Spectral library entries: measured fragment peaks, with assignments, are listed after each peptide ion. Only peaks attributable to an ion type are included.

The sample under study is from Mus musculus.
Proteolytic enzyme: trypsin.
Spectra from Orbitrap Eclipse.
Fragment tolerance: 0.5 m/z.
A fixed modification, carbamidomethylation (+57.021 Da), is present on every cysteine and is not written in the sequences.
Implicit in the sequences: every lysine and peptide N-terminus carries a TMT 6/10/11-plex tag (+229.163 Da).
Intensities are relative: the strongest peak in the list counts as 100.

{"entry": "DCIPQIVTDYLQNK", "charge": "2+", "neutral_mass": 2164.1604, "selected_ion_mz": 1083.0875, "peak_mz": [505.28,618.34,590.38,345.20,477.28,490.37,376.30,843.35,894.44,1110.58,956.57,1271.57,731.32,491.42,715.37,1209.67], "abundance": [100,84,67,42,41,17,15,15,12,12,11,11,10,7,6,5], "ann": ["b2","y3 or b3","a3","b1","a2","y2","y1","b5","y5","y7","b6","b9","y4","y2 M+1","b4","y8"]}
Match probability: 99%